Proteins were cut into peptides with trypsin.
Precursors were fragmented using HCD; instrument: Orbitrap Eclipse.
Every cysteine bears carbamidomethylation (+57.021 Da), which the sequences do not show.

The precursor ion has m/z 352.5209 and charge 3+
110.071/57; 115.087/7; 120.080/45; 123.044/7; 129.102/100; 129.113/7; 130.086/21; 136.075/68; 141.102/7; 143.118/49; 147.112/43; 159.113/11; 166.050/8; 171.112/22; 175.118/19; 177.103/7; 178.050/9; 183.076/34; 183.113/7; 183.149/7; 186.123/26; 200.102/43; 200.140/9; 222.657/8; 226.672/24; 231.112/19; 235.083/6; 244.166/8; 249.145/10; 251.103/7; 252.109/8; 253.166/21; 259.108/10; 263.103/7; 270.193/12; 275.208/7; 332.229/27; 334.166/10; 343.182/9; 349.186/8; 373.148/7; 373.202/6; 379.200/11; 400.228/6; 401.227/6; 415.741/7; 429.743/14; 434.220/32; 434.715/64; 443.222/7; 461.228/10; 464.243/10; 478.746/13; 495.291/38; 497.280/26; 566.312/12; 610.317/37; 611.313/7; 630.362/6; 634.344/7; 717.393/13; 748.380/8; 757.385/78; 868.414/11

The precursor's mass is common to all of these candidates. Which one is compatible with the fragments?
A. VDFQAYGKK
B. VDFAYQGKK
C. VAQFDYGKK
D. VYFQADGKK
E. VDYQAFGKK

Option: C; peptide: VAQFDYGKK. Count of matched b and y ions: 5 for A, 4 for B, 10 for C, 4 for D and 4 for E.

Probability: 99%
Peaks accounted for:
120.080	immonium F
129.102	y1-H2O
130.086	y1-NH3
136.075	immonium Y
143.118	a2
147.112	y1
171.112	b2
186.123	int(GK)
200.102	int(AQ)
263.103	int(FD)
275.208	y2
332.229	y3
349.186	int(YGK)
379.200	y6 2+
434.220	y7-H2O 2+
434.715	y7-NH3 2+
443.222	y7 2+
478.746	y8 2+
495.291	y4
610.317	y5
757.385	y6
868.414	y7-NH3